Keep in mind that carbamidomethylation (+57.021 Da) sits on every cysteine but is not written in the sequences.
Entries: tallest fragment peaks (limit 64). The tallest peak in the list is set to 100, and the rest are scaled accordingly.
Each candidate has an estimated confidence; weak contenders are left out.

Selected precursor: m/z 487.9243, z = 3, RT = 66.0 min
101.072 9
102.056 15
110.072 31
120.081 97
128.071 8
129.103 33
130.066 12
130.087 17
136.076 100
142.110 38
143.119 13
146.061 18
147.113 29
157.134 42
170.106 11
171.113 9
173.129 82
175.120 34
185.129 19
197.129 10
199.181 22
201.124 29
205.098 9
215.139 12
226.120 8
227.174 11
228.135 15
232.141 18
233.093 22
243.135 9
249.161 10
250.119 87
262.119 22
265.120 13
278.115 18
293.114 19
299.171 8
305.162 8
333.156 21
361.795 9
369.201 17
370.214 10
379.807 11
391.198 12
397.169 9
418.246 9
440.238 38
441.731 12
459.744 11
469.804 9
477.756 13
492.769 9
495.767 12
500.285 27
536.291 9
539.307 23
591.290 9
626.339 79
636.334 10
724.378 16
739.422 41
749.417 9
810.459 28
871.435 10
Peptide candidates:
1) NYLGGFALSVAHGR, probability 0.99
PTMs: none; Elemental formula: C66H100N20O18; Theoretical neutral mass: 1460.7524 Da; Intensity explained: 64%; Bond coverage: 10 of 13; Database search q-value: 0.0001; Protein: Tyrosine-protein kinase SYK (SYK, P43405); Position in protein: 46-59; Precursor neutral mass: 1460.751 Da; Order not shown by the fragments: N1-Y2, G4-F6
Explained peaks: 110.072 imm(H) | 120.081 imm(F) | 136.076 imm(Y) | 143.119 internal LG-CO | 157.134 internal AL-CO | 171.113 internal LG | 173.129 internal LS-CO | 175.120 y(1) | 185.129 internal AL | 201.124 internal LS | 205.098 internal GF | 228.135 internal LGG | 232.141 y(2) | 250.119 a(2) | 262.119 internal GGF | 278.115 b(2) | 305.162 y(6)-NH3 2+ | 333.156 internal GGFA | 369.201 y(3) | 370.214 y(7) 2+ | 391.198 b(3) | 440.238 y(4) | 536.291 y(11) 2+ | 539.307 y(5) | 626.339 y(6) | 739.422 y(7) | 810.459 y(8)

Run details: Sample species: Homo sapiens. Digestion was done with trypsin. Fragmentation method: HCD.